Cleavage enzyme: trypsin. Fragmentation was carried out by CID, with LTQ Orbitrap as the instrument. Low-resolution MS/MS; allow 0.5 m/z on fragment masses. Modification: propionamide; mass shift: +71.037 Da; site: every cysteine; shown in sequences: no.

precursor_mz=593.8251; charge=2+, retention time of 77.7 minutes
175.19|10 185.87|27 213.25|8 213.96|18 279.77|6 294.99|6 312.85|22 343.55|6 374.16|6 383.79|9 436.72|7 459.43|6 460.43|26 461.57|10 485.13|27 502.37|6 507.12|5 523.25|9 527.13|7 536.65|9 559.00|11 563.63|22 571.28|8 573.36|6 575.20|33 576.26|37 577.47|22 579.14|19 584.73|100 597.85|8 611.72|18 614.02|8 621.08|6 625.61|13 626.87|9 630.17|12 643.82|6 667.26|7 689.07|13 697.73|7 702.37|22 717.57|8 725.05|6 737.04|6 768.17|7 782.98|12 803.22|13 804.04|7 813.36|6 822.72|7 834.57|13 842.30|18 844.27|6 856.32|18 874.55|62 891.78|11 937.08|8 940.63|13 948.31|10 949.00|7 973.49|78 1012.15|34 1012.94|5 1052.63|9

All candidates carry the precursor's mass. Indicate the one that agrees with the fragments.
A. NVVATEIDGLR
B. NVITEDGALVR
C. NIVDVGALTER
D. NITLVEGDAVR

Option A. Looking at matched b and y ions, we get 15 for A, 6 for B, 5 for C and 5 for D.

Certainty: firm
Peak identities: 175.19 -> y1, 185.87 -> a2, 213.96 -> b2, 294.99 -> b3-H2O, 312.85 -> b3, 485.13 -> b5, 536.65 -> y10 2+, 573.36 -> y5, 584.73 -> precursor-H2O 2+, 614.02 -> b6, 702.37 -> y6, 803.22 -> y7, 804.04 -> y7 13C, 842.30 -> b8, 856.32 -> y8-H2O, 874.55 -> y8, 973.49 -> y9, 1012.15 -> b10